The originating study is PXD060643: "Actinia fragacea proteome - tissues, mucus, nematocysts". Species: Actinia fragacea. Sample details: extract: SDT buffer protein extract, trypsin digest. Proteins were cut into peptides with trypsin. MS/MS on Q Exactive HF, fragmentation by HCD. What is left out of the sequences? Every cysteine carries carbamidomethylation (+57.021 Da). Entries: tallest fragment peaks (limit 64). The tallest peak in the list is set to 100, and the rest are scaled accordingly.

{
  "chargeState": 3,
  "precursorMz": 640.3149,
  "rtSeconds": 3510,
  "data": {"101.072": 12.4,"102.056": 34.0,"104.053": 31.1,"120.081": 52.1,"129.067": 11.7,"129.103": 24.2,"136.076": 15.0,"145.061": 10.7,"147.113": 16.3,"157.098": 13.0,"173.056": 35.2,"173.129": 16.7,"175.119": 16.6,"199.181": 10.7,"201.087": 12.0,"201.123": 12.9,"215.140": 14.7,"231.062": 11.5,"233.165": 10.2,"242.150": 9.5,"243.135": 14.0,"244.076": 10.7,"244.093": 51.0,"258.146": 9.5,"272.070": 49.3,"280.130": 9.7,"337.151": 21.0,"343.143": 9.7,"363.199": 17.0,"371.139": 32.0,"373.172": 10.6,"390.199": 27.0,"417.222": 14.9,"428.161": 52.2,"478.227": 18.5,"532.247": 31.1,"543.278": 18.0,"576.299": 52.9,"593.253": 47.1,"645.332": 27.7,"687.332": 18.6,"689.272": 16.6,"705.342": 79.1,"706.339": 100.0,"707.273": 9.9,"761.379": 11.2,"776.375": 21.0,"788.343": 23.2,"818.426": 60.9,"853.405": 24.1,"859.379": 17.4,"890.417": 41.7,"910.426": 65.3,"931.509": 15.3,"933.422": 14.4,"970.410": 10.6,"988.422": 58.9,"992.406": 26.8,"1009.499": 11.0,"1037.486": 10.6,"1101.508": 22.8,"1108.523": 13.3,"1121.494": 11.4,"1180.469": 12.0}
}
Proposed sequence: DDSQKDVAEIIESVNEK [secure]
PTMs: none
Elemental formula: C79H131N21O34
Calculated mass: 1917.9167 Da
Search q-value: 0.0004
Precursor neutral mass: 1917.923 Da
Peptide ends: one end was not made by the enzyme
Assigned peaks: 705.34 -> y6, 818.43 -> y7, 988.42 -> b9, 576.30 -> y5, 102.06 -> imm E, 390.20 -> y3, 129.10 -> y1-H2O, 788.34 -> b7, 1101.51 -> b10, 687.33 -> y6-H2O, 859.38 -> b8, 689.27 -> b6, 147.11 -> y1, 931.51 -> y8, 101.07 -> imm Q, 231.06 -> b2, 970.41 -> b9-H2O, 373.17 -> y3-NH3, 258.15 -> y2-H2O